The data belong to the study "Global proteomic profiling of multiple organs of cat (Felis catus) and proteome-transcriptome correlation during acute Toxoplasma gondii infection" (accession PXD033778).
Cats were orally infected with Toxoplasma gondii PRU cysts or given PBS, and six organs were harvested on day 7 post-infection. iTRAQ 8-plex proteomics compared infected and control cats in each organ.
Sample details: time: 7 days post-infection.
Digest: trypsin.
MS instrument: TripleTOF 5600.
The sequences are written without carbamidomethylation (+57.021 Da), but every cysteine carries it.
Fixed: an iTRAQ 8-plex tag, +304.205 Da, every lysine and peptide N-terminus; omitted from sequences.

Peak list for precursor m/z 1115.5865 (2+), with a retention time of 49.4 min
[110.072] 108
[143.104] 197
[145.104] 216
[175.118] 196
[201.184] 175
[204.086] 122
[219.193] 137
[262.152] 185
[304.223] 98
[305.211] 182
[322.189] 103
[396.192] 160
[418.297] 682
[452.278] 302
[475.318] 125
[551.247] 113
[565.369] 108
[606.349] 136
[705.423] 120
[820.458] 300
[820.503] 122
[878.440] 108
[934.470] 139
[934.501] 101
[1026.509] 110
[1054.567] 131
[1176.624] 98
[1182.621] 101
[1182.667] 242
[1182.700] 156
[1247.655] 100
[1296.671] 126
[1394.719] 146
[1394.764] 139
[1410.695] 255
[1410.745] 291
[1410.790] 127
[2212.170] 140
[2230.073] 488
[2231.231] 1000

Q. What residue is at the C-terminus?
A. Arginine, written R.

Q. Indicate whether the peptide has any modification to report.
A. No modifications to list.

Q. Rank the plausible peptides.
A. IGMVDYALESGGASVISTR
Certainty: 99%

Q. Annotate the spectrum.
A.
ion	m/z
y1	175.12
whole tag	305.21
b1	418.30
b2	475.32
b3	606.35
b4	705.42
b5	820.46
y17^2+	878.44
y10	934.50
b7	1054.57
y12	1176.62
y13	1247.66
b9	1296.67
y14	1410.75